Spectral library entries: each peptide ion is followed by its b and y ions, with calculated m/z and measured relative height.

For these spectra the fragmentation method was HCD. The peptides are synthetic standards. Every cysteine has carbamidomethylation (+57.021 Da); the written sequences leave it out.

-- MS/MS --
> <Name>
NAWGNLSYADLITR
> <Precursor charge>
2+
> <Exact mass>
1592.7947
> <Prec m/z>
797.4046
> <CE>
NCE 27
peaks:
175.1190 | 6 "y1"
186.0873 | 22 "b2"
276.1666 | 15 "y2"
372.1666 | 49 "b3"
389.2507 | 10 "y3"
429.1881 | 16 "b4"
502.3347 | 17 "y4"
543.2310 | 5 "b5"
583.3142 | 1 "y10++"
611.8250 | 1 "y11++"
617.3617 | 14 "y5"
656.3151 | 15 "b6"
688.3988 | 31 "y6"
704.8646 | 28 "y12++"
740.3832 | 2 "y13++"
743.3471 | 2 "b7"
851.4622 | 41 "y7"
906.4105 | 1 "b8"
938.4942 | 100 "y8"
977.4476 | 1 "b9"
1051.5782 | 27 "y9"
1092.4745 | 1 "b10"
1165.6212 | 22 "y10"
1222.6426 | 84 "y11"
1408.7219 | 16 "y12"
1479.7590 | 1 "y13"

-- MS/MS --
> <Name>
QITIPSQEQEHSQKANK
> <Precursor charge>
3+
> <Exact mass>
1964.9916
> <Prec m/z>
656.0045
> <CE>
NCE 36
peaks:
147.1128 | 9 "y1"
242.1499 | 17 "b2"
261.1557 | 22 "y2"
332.1928 | 19 "y3"
343.1976 | 12 "b3"
406.7223 | 2 "y7++"
460.2878 | 9 "y4"
588.3464 | 3 "y5"
663.8235 | 7 "y11++"
675.3784 | 17 "y6"
689.8335 | 3 "b12++"
707.3395 | 18 "y12++"
755.8658 | 100 "y13++"
812.4373 | 19 "y7"
862.9318 | 2 "y15++"
941.4799 | 12 "y8"
1069.5385 | 9 "y9"
1198.5811 | 9 "y10"
1510.7245 | 6 "y13"

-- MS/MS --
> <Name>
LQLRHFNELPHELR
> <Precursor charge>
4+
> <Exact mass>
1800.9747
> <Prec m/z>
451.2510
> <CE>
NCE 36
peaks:
175.1190 | 18 "y1"
242.1499 | 8 "b2"
277.6559 | 19 "y4++"
288.2030 | 27 "y2"
324.7007 | 1 "b5++"
326.1823 | 30 "y5++"
417.2456 | 24 "y3"
455.2563 | 9 "b7++"
511.3351 | 5 "b4"
519.7776 | 17 "b8++"
554.3045 | 33 "y4"
576.3196 | 3 "b9++"
648.3940 | 6 "b5"
651.3573 | 100 "y5"
764.4413 | 6 "y6"
893.4839 | 5 "y7"
1007.5269 | 1 "y8"
1038.5480 | 4 "b8"

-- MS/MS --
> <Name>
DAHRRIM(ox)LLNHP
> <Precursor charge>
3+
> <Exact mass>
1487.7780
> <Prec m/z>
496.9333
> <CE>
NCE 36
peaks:
116.0706 | 100 "y1"
187.0713 | 2 "b2"
253.1295 | 3 "y2"
318.6699 | 3 "b5++"
324.1302 | 2 "b3"
375.2119 | 1 "b6++"
448.7296 | 2 "b7++"
480.2314 | 1 "b4"
505.2716 | 4 "b8++"
561.8137 | 15 "b9++"
618.8351 | 63 "b10++"
636.3325 | 1 "b5"
687.3646 | 8 "b11++"

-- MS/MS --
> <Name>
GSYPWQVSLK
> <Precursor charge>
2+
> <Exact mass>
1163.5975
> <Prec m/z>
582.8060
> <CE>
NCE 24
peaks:
145.0608 | 2 "b2"
147.1128 | 3 "y1"
260.1969 | 2 "y2"
308.1241 | 3 "b3"
347.2289 | 4 "y3"
405.1768 | 1 "b4"
429.2476 | 100 "y7++"
446.2973 | 2 "y4"
510.7793 | 35 "y8++"
574.3559 | 4 "y5"
760.4352 | 8 "y6"
857.4880 | 77 "y7"
1020.5513 | 5 "y8"

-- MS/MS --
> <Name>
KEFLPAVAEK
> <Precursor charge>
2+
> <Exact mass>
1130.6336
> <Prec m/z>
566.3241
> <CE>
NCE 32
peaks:
147.1128 | 19 "y1"
258.1448 | 26 "b2"
259.1526 | 2 "y5++"
276.1554 | 11 "y2"
307.6790 | 2 "y6++"
308.1787 | 2 "b5++"
343.6972 | 1 "b6++"
347.1925 | 25 "y3"
393.2314 | 2 "b7++"
405.2133 | 8 "b3"
428.7500 | 1 "b8++"
446.2609 | 11 "y4"
493.2713 | 1 "b9++"
502.2766 | 1 "y9++"
517.2980 | 4 "y5"
518.2973 | 16 "b4"
614.3508 | 100 "y6"
615.3501 | 23 "b5"
686.3872 | 9 "b6"
727.4349 | 20 "y7"
785.4556 | 9 "b7"
856.4927 | 8 "b8"
874.5033 | 52 "y8"
985.5353 | 9 "b9"
1003.5459 | 38 "y9"

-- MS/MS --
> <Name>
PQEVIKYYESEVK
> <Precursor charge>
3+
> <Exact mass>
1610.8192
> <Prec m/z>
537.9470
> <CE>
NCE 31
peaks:
147.1128 | 100 "y1"
226.1186 | 68 "b2"
246.1812 | 79 "y2"
355.1612 | 43 "b3"
377.6845 | 6 "y6++"
429.7396 | 17 "b7++"
454.2296 | 71 "b4"
459.2162 | 8 "y7++"
462.2558 | 27 "y4"
511.2713 | 7 "b8++"
523.2637 | 26 "y8++"
567.3137 | 45 "b5"
579.8057 | 13 "y9++"
591.2985 | 48 "y5"
683.8299 | 13 "b11++"
693.8612 | 50 "y11++"
754.3618 | 77 "y6"
757.8905 | 31 "y12++"
917.4251 | 58 "y7"
1045.5200 | 15 "y8"

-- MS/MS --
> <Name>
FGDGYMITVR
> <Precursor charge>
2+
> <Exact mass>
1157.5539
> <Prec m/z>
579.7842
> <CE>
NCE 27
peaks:
175.1190 | 34 "y1"
205.0972 | 48 "b2"
274.1874 | 27 "y2"
320.1241 | 30 "b3"
375.2350 | 62 "y3"
488.3191 | 47 "y4"
619.3596 | 100 "y5"
782.4229 | 26 "y6"
839.4444 | 47 "y7"
954.4713 | 67 "y8"
1011.4928 | 42 "y9"